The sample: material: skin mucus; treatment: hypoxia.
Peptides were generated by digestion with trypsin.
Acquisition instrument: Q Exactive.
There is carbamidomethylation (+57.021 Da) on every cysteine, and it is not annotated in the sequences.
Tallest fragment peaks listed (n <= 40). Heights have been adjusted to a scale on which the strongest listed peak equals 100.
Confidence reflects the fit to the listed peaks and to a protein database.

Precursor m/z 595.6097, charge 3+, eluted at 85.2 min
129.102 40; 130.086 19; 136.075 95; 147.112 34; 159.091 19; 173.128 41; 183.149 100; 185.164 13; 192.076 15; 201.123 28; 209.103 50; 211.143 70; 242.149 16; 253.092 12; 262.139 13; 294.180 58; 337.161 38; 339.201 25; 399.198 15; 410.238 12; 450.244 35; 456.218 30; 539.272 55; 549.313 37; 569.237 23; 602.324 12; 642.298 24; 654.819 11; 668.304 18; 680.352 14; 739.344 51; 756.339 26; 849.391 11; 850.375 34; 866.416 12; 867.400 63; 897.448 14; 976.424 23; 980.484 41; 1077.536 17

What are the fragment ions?
| m/z | ion |
|---|---|
| 136.075 | Imm-Y |
| 209.103 | b2+ |
| 129.102 | y1-H2O+ |
| 337.161 | b3+ |
| 549.313 | b5+ |
| 450.244 | b4+ |
| 147.112 | y1+ |
| 456.218 | y4+ |
| 756.339 | y6+ |
| 642.298 | y5+ |
| 976.424 | y8+ |
| 130.086 | y1-NH3+ |
| 159.091 | Imm-W |
| 242.149 | QL internal |
| 399.198 | y3+ |
| 680.352 | b6+ |
| 262.139 | y2+ |
| 866.416 | b8+ |
| 253.092 | HD internal |
| 849.391 | b8-NH3+ |

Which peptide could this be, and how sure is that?
AHQLVMEGYNWGHDK - 99%